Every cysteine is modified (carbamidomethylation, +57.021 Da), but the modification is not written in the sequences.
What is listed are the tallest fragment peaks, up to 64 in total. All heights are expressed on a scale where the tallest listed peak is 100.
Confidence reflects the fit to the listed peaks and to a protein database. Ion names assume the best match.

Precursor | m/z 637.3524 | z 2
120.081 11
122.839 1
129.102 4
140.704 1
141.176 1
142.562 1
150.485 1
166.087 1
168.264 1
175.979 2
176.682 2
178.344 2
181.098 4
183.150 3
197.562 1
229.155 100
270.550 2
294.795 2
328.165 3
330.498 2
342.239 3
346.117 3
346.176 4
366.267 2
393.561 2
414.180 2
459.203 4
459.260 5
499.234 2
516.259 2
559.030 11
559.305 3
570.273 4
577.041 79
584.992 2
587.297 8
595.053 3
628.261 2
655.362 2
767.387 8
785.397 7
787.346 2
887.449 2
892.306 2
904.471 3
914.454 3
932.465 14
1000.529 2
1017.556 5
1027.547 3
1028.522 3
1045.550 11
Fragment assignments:
  229.155 y2+
  342.239 y3+
  516.259 b4+
  587.297 b5+
  785.397 b7+
  932.465 b8+
  1045.550 b9+
  499.234 b4-NH3+
  570.273 b5-NH3+
  767.387 b7-H2O+
  914.454 b8-H2O+
  1027.547 b9-H2O+
  1028.522 b9-NH3+
  559.305 a5+
  904.471 a8+
  1017.556 a9+
  328.165 internal PTF-H2O
  346.117 internal CNA
  346.176 internal PTF
  459.203 internal LCNA
  459.260 internal PTFL
  120.081 immonium F
Proposed sequence: KLCNAPTFLPL [0.99]
Mods: only the fixed ones
Formula: C59H96N14O15S
Monoisotopic mass: 1272.6900 Da
Error: +0.2 ppm
Matched intensity: 59%
Bond coverage: 5 of 10
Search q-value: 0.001

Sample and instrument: The sample under study is from Caenorhabditis elegans. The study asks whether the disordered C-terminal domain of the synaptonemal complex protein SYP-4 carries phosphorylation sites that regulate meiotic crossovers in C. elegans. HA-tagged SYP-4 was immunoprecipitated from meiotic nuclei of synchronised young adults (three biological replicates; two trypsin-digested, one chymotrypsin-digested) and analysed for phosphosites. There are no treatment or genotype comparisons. Sample details: strain: syp-4::ha(ie29); gfp::cosa-1(meIs8); genotype: HA-tagged SYP-4, GFP-tagged COSA-1; material: meiotic nuclei from germline; time: young adult (48 hours after L1); medium: peptone-enriched nematode growth medium with E. coli OP50; treatment: bait: anti-HA antibody (SYP-4::HA); extract: anti-HA immunoprecipitation, in-gel digestion. The peptides come from proteins digested with chymotrypsin.